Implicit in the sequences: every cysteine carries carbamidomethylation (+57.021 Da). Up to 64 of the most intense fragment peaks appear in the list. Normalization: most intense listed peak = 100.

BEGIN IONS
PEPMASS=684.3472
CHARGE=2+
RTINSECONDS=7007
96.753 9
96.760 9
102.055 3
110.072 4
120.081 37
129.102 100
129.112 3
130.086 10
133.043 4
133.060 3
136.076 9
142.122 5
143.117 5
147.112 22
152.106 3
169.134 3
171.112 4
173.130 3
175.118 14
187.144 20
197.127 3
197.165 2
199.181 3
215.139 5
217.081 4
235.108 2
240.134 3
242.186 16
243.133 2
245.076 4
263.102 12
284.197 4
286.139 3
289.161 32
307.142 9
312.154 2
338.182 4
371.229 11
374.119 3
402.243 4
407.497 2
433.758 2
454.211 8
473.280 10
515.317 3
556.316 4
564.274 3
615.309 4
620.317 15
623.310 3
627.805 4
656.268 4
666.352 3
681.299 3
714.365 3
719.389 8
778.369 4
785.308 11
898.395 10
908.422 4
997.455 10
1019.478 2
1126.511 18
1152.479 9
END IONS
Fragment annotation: y1+ +K at 147.112 | y2+ +C at 307.142 | y3+ +F at 454.211 | y5+ +SD at 656.268 | y6+ +E at 785.308 | y7+ +L at 898.395 | y8+ +V at 997.455 | y9+ +E at 1126.511 | y10++ +K at 627.805 | b2+ +LK at 242.186 | b3+ +E at 371.229 | y1-H2O+ at 129.102 | y1-NH3+ at 130.086 | imm. E at 102.055 | imm. F at 120.081 | imm. C(cam) at 133.043
Sequences that fit:
1) LKEVLESDFCK	almost certain, 99%
Elemental formula: C60H98N14O20S | Error: -0.3 ppm | Intensity explained: 51% | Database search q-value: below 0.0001 | From protein: Protein lin-7 homolog B (TRIADDRAFT_61629, B3SBI5) | Residues: 30-40 | Observed mass: 1366.680 Da | Stretches of unproven order: S7-D8

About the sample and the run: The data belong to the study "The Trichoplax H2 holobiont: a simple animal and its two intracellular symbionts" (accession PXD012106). The biological source of the sample is Trichoplax sp. H2. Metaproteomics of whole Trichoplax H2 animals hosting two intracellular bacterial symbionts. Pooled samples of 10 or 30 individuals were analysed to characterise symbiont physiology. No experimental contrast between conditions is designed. Conditions of this sample: material: whole animals. The sample was digested using trypsin. Acquired on Q Exactive with HCD.